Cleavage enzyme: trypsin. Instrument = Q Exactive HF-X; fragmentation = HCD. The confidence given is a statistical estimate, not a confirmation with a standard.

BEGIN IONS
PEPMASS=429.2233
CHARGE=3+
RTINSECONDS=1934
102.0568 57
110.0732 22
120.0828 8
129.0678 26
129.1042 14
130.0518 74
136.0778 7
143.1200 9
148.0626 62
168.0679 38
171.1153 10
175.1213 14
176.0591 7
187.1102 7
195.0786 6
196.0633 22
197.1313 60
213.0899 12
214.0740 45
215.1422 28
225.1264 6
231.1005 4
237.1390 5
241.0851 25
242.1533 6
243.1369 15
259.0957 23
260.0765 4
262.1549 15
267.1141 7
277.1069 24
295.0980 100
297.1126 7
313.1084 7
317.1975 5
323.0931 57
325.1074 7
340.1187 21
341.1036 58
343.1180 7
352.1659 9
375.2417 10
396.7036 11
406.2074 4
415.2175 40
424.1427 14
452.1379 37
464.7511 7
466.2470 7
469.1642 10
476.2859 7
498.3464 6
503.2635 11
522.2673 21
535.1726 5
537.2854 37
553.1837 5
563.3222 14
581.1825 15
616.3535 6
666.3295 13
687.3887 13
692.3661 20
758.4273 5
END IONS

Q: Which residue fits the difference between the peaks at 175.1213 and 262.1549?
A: A gap of 87.0336 fits serine (S), residue mass 87.0320.

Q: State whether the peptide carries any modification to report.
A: Negative.

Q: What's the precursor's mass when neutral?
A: The expression (m/z − 1.00728) × 3 evaluates to 1284.648 Da.

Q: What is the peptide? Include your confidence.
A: EIDVHESTISR
Probability: 0.99

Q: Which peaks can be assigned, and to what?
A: a1 at 102.0568, y7++ at 415.2175, a2 at 215.1422, H immonium at 110.0732, y9++ at 522.2673, y6 at 692.3661, y2 at 262.1549, b2 at 243.1369, y1 at 175.1213, y5 at 563.3222, y3 at 375.2417, DVH internal at 352.1659, y8++ at 464.7511, y4 at 476.2859, b2-H2O at 225.1264, y7-H2O++ at 406.2074

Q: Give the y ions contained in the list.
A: y1, y2, y3, y4, y5, y6, y7, y8 and y9.

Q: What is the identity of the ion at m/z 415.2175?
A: It is y7++ at m/z 415.2175: the last 7 residues (HESTISR), charge 2+.

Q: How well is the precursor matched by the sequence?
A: The computed m/z is 429.2176; the error is therefore +13.3 ppm.